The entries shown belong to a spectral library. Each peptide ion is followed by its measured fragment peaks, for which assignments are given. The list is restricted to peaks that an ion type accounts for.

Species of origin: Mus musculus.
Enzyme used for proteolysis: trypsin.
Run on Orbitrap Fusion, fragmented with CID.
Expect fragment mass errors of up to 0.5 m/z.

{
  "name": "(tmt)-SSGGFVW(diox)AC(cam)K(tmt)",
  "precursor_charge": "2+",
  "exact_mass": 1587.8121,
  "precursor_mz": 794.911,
  "ions": [[317.3, 211, "b1"], [376.3, 319, "y1 or a2"], [404.4, 125, "b2"], [518.3, 117, "b4"], [536.3, 239, "y2"], [607.5, 1000, "y3"], [665.4, 545, "b5"], [764.5, 788, "b6"], [765.6, 195, "b6 M+1"], [786.0, 900, "prec-H2O++"], [807.6, 74, "y4-H2O"], [825.6, 622, "y4"], [924.7, 334, "y5"], [964.5, 169, "b7-H2O"], [982.6, 560, "b7"], [1053.7, 78, "b8"], [1071.7, 265, "y6"], [1128.7, 86, "y7"], [1185.8, 292, "y8"], [1272.8, 201, "y9"]]
}
Conf.: 90%